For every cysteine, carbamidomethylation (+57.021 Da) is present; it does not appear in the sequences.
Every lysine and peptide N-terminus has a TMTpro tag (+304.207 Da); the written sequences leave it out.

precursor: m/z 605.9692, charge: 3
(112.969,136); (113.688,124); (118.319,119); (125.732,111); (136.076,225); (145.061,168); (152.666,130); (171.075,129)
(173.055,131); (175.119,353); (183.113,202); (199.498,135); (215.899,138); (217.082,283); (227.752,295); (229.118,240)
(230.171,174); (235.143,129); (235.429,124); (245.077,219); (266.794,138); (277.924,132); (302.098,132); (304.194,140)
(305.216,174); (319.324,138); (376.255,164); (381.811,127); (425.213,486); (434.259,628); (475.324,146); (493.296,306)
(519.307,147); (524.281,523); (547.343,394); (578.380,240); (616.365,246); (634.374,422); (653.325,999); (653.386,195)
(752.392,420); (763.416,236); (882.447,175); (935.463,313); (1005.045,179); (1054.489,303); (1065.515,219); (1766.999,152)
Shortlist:
1. EISEGDEVEVYSR (99%)
Mods: only the fixed ones | Formula: C71[13C]7H123N17[15N]2O30 | Monoisotopic mass: 1814.8859 Da | Share of listed intensity explained: 58% | Bond coverage: 10 of 12 | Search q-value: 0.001 | Organism: Homo sapiens | Residues the ladder does not order: G5-D6, Y11-S12
Marked peaks: 136.076 [immonium Y] | 145.061 [internal GD-CO] | 173.055 [internal GD] | 175.119 [y1] | 217.082 [internal SE] | 229.118 [internal EV] | 245.077 [internal DE] | 302.098 [internal EGD] | 305.216 [intact tag] | 425.213 [y3] | 434.259 [b1] | 524.281 [y4] | 547.343 [b2] | 616.365 [b3-H2O] | 634.374 [b3] | 653.325 [y5] | 752.392 [y6] | 763.416 [b4] | 935.463 [b6]

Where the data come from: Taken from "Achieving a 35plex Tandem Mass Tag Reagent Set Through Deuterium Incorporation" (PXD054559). Species of origin: Homo sapiens. The sample: material: cells. The proteins were cleaved with trypsin. Frag. method: HCD.